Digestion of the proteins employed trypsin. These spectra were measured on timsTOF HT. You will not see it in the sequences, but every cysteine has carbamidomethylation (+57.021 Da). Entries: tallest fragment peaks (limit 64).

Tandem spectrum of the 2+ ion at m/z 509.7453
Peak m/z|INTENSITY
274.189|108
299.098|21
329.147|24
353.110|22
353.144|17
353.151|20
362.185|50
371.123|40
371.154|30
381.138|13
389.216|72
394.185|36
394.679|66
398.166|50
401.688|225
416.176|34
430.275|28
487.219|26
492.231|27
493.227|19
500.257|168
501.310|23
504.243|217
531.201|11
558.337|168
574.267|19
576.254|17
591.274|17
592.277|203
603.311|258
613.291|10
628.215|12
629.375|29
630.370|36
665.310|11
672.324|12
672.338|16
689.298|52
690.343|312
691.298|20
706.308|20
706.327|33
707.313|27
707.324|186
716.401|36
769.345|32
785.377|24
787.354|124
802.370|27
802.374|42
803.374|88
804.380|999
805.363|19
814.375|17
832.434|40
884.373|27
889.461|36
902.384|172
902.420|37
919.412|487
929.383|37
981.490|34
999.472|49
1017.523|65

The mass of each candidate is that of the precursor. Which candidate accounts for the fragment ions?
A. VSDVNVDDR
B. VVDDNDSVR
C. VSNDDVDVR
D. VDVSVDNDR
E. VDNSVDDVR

Final answer: E, VDNSVDDVR.

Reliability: confident, 99%
What each peak is: y2 at 274.19, y3 at 389.22, y4 at 504.24, y5 at 603.31, y6 at 690.34, y7 at 804.38, y8 at 919.41, b3 at 329.15, b4 at 416.18, y4-NH3 at 487.22, y6-H2O at 672.34, y7-NH3 at 787.35, y7-NH3^2 at 394.19, y8-NH3 at 902.38, b4-H2O at 398.17